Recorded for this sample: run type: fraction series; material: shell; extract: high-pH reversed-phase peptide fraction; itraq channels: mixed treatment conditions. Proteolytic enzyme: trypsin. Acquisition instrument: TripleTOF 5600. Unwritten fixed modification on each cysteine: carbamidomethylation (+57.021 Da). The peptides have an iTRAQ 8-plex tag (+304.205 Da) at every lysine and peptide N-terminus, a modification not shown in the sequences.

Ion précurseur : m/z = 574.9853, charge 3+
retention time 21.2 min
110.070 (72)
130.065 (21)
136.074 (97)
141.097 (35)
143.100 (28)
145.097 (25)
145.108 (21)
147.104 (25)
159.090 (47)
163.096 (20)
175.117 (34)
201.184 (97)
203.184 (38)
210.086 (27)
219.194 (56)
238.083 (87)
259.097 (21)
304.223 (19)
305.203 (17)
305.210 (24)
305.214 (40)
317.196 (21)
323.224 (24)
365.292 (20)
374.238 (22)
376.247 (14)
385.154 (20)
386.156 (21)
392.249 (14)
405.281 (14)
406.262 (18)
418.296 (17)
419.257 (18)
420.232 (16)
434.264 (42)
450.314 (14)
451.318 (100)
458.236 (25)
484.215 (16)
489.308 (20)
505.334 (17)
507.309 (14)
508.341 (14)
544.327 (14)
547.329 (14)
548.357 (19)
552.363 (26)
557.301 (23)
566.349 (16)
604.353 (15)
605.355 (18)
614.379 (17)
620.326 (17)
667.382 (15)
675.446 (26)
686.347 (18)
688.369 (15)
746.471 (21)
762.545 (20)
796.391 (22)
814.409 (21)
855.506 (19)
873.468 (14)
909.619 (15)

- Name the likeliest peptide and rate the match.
  SLAVAYQEVPEGR (confidence 99%)

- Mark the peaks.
  136.074 → Imm-Y
305.214 → cleaved tag
175.117 → y1
675.446 → b4
458.236 → y4
557.301 → y5
796.391 → y7-H2O
746.471 → b5
814.409 → y7
686.347 → y6
505.334 → b2
392.249 → b1

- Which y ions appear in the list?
  y1, y4, y5, y6 and y7.